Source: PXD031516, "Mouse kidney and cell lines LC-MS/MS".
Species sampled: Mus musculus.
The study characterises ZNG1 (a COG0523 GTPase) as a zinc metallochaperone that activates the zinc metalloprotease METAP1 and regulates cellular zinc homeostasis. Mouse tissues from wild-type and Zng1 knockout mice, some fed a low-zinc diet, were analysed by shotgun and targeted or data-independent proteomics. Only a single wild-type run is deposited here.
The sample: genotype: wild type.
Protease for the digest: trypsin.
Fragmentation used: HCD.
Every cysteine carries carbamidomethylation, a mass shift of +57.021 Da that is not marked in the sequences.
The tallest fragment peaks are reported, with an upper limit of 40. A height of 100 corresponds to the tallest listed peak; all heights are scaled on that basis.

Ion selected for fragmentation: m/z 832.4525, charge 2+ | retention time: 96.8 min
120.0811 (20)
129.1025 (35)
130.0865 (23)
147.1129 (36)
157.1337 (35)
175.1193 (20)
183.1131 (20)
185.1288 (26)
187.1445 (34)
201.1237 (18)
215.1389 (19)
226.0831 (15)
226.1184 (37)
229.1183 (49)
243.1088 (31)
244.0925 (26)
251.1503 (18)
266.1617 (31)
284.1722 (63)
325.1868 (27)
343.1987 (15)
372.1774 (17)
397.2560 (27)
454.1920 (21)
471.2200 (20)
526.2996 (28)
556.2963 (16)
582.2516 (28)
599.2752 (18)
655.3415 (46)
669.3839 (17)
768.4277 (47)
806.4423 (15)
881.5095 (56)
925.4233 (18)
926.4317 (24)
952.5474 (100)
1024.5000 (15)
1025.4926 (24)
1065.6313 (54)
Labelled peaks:
y1-H2O 129.1025
y1-NH3 130.0865
y1 147.1129
internal LA-CO 157.1337
internal LA 185.1288
a2 201.1237
b2 229.1183
internal NQ 243.1088
internal DAG 244.0925
internal LH 251.1503
y2-H2O 266.1617
y2 284.1722
internal IEE 372.1774
y3 397.2560
b5-NH3 454.1920
b5 471.2200
y4 526.2996
b6-NH3 582.2516
b6 599.2752
y5 655.3415
y6 768.4277
y7 881.5095
y8 952.5474
y9 1065.6313
Sequence: LDAGNQLALIEELHK
Assignment confidence: high
PTMs: none; Chemical formula: C73H122N20O24; Error: -2.2 ppm; Matched intensity: 72%; Bonds covered: 11 of 14; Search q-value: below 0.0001; Protein: Stalled ribosome sensor GCN1 (Gcn1, E9PVA8); Position in protein: 2223-2237; Order not fixed by the main ion series: L1-D2, A3-N5